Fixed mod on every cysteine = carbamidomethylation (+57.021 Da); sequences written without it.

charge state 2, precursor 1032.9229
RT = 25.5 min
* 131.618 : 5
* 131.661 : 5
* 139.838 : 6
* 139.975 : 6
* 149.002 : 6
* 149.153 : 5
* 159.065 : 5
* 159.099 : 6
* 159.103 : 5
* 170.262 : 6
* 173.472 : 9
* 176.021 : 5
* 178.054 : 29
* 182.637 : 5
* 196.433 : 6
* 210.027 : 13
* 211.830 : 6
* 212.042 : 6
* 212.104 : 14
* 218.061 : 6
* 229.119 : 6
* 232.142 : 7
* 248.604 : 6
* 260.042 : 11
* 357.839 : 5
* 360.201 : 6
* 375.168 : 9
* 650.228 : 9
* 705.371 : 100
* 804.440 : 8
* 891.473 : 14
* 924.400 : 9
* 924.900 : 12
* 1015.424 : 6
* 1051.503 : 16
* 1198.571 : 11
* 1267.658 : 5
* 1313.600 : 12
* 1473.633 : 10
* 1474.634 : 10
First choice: GCPNYCDFCSVPTFQGR
Assignment confidence: 0.99
Mods: only the fixed ones
Chemical formula: C87H125N25O28S3
Share of listed intensity explained: 60%
Bond coverage: 10 of 16
Protein: Putative bacteriochlorophyllide d C-12(1)-methyltransferase (KsCSTR_20980, Q1Q2X1)
Location: 176-192
Measured neutral mass: 2063.831 Da
Residues the ladder does not order: G1-C2, P3-Y5, P12-F14, G16-R17
Fragment assignments:
| m/z | ion |
|---|---|
| 212.10 | internal-PN |
| 218.06 | b2 |
| 232.14 | y2 |
| 360.20 | y3 |
| 375.17 | internal-PNY |
| 650.23 | internal-PNYCD |
| 705.37 | y6 |
| 804.44 | y7 |
| 891.47 | y8 |
| 924.40 | y15 2+ |
| 924.90 | y15 2+ isotope |
| 1051.50 | y9 |
| 1198.57 | y10 |
| 1313.60 | y11 |
| 1473.63 | y12 |
| 1474.63 | y12 isotope |

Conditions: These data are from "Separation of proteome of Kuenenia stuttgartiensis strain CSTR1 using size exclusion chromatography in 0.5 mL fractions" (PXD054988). The sample is from Candidatus Kuenenia stuttgartensis. Experimental condition: run type: fraction series; strain: CSTR1; material: cell extract; extract: size exclusion fraction F17 (0.5 mL); fraction: F17. The enzyme used for digestion was trypsin. MS2 spectra: HCD, acquired on Orbitrap Fusion.